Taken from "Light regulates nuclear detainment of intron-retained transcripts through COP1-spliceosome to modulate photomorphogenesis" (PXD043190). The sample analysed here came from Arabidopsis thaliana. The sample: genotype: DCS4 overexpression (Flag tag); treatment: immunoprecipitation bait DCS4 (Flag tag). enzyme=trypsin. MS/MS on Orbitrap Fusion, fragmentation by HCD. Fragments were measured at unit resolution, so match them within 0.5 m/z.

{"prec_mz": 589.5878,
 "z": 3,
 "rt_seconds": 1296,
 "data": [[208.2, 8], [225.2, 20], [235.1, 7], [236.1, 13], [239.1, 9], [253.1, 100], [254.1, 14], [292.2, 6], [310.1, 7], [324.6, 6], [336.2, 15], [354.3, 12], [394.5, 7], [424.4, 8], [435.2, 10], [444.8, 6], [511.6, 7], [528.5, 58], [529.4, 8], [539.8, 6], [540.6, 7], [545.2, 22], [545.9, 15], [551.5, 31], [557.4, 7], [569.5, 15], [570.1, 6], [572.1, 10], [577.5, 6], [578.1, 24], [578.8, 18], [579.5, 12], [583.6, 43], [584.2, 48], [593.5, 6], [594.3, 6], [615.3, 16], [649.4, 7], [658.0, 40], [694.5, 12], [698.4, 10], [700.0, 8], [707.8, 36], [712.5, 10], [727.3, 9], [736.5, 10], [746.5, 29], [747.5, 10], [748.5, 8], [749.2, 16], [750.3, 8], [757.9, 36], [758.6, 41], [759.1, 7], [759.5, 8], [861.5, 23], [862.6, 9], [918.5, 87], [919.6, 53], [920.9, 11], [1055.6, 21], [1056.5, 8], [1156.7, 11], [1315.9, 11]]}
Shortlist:
  DHTVSATHGDMDQNT(-h2o)R (low)
  DHTVSATHGDMD(-h2o)QNTR (very low)
Positional isomers that this scan does not fully resolve.
Measured neutral mass: 1765.742 Da
What each peak is (best match): 615.3: y_5; 746.5: y_6; 861.5: y_7; 918.5: y_8; 1055.6: y_9; 528.5: y_9²⁺; 1156.7: y_10; 578.8: y_10²⁺; 658.0: y_12²⁺; 707.8: y_13²⁺; 757.9: y_14²⁺; 551.5: y_15³⁺; 253.1: b_2; 354.3: b_3; 540.6: b_5; 712.5: b_7; 511.6: b_10²⁺; 749.2: y_14-H2O²⁺; 235.1: b_2-H2O; 336.2: b_3-H2O; 435.2: b_4-H2O; 593.5: b_6-H2O; 694.5: b_7-H2O; 444.8: b_9-H2O²⁺; 225.2: a_2; 698.4: b_13²⁺ or y_13-H2O²⁺; 583.6: p-H2O³⁺; 747.5: y_6 13C; 862.6: y_7 13C; 919.6: y_8 13C; 1056.5: y_9 13C